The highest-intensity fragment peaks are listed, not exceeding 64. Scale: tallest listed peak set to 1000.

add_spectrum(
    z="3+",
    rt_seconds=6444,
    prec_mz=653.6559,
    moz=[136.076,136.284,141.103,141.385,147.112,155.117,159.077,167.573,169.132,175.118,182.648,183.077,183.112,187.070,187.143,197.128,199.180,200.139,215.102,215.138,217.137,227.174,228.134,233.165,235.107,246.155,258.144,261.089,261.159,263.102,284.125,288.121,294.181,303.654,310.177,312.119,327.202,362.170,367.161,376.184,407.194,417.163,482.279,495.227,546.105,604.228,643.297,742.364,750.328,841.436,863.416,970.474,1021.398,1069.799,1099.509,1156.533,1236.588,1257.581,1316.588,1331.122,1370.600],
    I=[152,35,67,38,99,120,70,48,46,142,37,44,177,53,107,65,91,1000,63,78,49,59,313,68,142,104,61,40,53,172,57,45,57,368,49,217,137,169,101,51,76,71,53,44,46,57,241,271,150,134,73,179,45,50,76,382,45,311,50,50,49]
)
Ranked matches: no reliable match
Measured neutral mass: 1957.946 Da

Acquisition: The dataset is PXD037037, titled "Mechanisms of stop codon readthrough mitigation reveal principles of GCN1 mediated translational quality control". The study covers Caenorhabditis elegans and Homo sapiens. Digestion enzyme: trypsin. Acquisition: HCD on Q Exactive HF.